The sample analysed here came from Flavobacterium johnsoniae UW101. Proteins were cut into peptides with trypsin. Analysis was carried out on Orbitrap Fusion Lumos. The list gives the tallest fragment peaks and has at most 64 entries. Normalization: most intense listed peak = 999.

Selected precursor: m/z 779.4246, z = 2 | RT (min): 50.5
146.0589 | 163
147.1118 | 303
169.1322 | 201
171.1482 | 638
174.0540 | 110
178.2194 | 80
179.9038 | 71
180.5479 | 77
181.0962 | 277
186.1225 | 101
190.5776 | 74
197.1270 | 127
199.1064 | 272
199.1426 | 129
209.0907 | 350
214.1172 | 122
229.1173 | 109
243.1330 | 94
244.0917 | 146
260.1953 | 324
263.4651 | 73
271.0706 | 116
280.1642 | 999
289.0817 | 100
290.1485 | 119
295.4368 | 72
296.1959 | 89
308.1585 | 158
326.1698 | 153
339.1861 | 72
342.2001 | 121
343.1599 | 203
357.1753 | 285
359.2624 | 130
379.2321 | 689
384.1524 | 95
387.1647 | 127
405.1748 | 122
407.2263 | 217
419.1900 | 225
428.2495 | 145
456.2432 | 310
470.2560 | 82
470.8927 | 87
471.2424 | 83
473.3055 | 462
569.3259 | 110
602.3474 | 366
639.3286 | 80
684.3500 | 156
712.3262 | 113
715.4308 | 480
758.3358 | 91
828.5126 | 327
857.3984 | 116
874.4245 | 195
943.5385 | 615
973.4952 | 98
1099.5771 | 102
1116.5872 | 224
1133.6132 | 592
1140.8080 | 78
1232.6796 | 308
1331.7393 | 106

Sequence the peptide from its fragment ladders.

Precursor m/z 779.4246, charge 2+, neutral mass 1556.835 Da.

y ions, from the C-terminus, starting at water plus a proton (19.018):
y1 147.1118: +128.0940 = K
y2 260.1953: +113.0835 = L/I
y3 359.2624: +99.0671 = V
y4 473.3055: +114.0431 = N
y5 602.3474: +129.0419 = E
y6 715.4308: +113.0834 = L/I
y7 828.5126: +113.0818 = L/I
y8 943.5385: +115.0259 = D
y9 1133.6132: +190.0747 = W(+3.99)
y10 1232.6796: +99.0664 = V
y11 1331.7393: +99.0597 = V
MH+ exceeds the last y ion by 226.10, corresponding to maybe E + P; order not shown

These steps get as far as <gap 226.10>VVW(kyn)DLLENVLK, leaving the gaps open. Leu and Ile weigh the same, so both are written L.

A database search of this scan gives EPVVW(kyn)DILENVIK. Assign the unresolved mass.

226.10 = EP (calculated 226.095)
The peptide's calculated mass is 1556.845 Da.

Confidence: good
Peak identities:
y1 147.1118
int PV-CO 169.1322
int VV-CO 171.1482
int NV-CO 186.1225
int PV 197.1270
a2 199.1064
int VV 199.1426
b2-H2O 209.0907
int NV 214.1172
int DI 229.1173
int LE 243.1330
int EN 244.0917
y2 260.1953
int VW(kyn) 290.1485
int PVV 296.1959
b3-H2O 308.1585
b3 326.1698
int DIL 342.2001
int ENV 343.1599
int LEN 357.1753
y3 359.2624
int VW(kyn)D 405.1748
b4-H2O 407.2263
int W(kyn)DI 419.1900
int LENV 456.2432
int ILEN 470.2560
int DILE 471.2424
y4 473.3055
y5 602.3474
b6-H2O 712.3262
y6 715.4308
y7 828.5126
y8 943.5385
y9-NH3 1116.5872
y9 1133.6132
y10 1232.6796
y11 1331.7393